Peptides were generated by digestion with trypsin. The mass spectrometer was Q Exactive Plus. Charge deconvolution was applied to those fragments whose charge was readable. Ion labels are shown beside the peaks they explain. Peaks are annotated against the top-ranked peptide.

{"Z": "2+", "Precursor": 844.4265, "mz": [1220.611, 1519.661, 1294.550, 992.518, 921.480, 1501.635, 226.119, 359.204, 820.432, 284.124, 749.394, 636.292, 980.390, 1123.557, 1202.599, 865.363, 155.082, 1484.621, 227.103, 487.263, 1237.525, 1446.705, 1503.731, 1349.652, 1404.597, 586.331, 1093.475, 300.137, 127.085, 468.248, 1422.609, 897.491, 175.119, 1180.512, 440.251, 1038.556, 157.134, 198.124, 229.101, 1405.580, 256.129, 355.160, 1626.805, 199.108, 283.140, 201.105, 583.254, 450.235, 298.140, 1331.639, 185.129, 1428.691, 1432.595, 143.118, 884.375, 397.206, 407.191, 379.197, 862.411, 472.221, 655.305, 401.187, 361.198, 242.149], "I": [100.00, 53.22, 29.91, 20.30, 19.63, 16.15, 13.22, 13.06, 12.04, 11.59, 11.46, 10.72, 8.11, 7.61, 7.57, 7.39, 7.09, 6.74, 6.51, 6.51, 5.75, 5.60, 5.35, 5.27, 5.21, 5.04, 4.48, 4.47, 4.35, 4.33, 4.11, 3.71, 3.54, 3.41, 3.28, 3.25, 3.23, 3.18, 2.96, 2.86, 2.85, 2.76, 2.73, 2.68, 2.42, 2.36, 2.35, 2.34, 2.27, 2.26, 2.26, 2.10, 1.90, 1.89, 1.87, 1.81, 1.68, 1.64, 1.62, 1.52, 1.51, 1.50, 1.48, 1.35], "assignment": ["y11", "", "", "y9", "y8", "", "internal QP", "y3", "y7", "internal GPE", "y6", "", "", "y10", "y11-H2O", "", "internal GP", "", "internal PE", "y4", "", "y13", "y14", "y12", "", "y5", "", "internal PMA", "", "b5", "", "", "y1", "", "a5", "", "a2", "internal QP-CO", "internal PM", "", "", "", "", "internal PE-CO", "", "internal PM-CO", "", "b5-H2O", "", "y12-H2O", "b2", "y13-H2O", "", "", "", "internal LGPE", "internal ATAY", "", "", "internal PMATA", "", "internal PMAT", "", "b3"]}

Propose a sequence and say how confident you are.
1) ALGPEPMATAYVQPSR (0.99)

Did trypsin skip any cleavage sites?
Zero missed sites.

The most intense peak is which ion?
At m/z 1220.611: y11, corresponding to the last 11 residues (PMATAYVQPSR), charge 1+.

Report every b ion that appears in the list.
b2, b3 and b5.

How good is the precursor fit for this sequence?
From the calculated m/z, 844.4272, an error of -0.9 ppm follows.